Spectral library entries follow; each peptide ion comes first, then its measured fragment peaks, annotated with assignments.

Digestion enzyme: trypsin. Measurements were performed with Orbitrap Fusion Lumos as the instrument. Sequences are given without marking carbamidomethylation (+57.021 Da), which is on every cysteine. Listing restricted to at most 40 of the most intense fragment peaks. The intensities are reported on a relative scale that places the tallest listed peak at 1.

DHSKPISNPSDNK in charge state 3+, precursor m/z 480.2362
(110.071, 0.08) H immonium
(129.102, 0.41) y(1)-H2O
(130.086, 0.07) y(1)-NH3
(147.113, 0.11) y(1)
(183.149, 0.14)
(216.134, 0.06) internal-SK
(225.098, 0.17) a(2)
(226.119, 0.12)
(236.066, 0.10)
(244.129, 0.09) y(2)-NH3
(253.093, 0.63) b(2)
(261.155, 0.40) y(2)
(300.118, 0.21) internal-PSD
(322.114, 0.08) b(3)-H2O
(340.125, 0.12) b(3)
(376.182, 0.10) y(3)
(414.158, 0.08)
(415.145, 0.11)
(450.208, 0.07) b(4)-H2O
(463.214, 0.17) y(4)
(468.219, 0.09) b(4)
(535.334, 0.08)
(542.257, 0.07) y(5)-H2O
(543.242, 0.11) y(5)-NH3
(560.267, 1.00) y(5)
(563.209, 0.10)
(632.349, 0.15)
(650.361, 0.39) a(6)
(674.309, 0.09) y(6)
(678.358, 0.07) b(6)
(719.383, 0.12)
(737.393, 0.09) a(7)
(747.377, 0.23) b(7)-H2O
(761.341, 0.21) y(7)
(765.389, 0.17) b(7)
(816.398, 0.10)
(834.411, 0.09)
(844.394, 0.11)
(879.431, 0.12) b(8)
(971.477, 0.21) y(9)
Posterior probability: 0.99